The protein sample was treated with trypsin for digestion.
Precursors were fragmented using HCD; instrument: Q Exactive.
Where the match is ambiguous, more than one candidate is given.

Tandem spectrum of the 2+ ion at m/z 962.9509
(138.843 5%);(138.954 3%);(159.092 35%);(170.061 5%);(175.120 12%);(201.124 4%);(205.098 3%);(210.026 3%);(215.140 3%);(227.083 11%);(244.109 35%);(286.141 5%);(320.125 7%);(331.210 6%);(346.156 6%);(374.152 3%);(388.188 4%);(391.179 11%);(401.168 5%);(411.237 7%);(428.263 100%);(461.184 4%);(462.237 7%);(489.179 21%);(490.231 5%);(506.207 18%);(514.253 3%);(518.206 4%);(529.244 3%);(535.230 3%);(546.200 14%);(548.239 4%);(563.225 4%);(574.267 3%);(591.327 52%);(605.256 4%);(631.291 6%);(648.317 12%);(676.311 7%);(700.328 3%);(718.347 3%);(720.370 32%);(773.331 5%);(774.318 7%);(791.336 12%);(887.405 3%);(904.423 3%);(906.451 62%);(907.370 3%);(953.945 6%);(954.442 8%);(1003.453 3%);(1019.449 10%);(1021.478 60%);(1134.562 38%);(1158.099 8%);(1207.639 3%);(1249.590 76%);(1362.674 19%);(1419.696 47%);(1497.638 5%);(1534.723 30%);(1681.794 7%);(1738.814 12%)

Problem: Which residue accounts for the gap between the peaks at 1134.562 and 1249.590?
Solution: Gap of 115.028 observed, consistent with residue mass 115.027 for aspartate (D).

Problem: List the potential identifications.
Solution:
  WGFDGLDLDWEYPGVR (secure, 99%)

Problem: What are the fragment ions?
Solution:
m/z 175.120: y(1)
m/z 331.210: y(3)
m/z 428.263: y(4)
m/z 591.327: y(5)
m/z 720.370: y(6)
m/z 906.451: y(7)
m/z 1021.478: y(8)
m/z 1134.562: y(9)
m/z 1249.590: y(10)
m/z 1362.674: y(11)
m/z 1419.696: y(12)
m/z 1534.723: y(13)
m/z 1681.794: y(14)
m/z 1738.814: y(15)
m/z 244.109: b(2)
m/z 391.179: b(3)
m/z 506.207: b(4)
m/z 563.225: b(5)
m/z 676.311: b(6)
m/z 791.336: b(7)
m/z 904.423: b(8)
m/z 1019.449: b(9)
m/z 1497.638: b(12)
m/z 411.237: y(4)-NH3
m/z 773.331: b(7)-H2O
m/z 535.230: a(5)
m/z 648.317: a(6)
m/z 953.945: p-H2O 2+
m/z 954.442: p-NH3 2+
m/z 205.098: internal GF
m/z 286.141: internal DGL
m/z 320.125: internal GFD
m/z 401.168: internal DGLD
m/z 159.092: imm(W)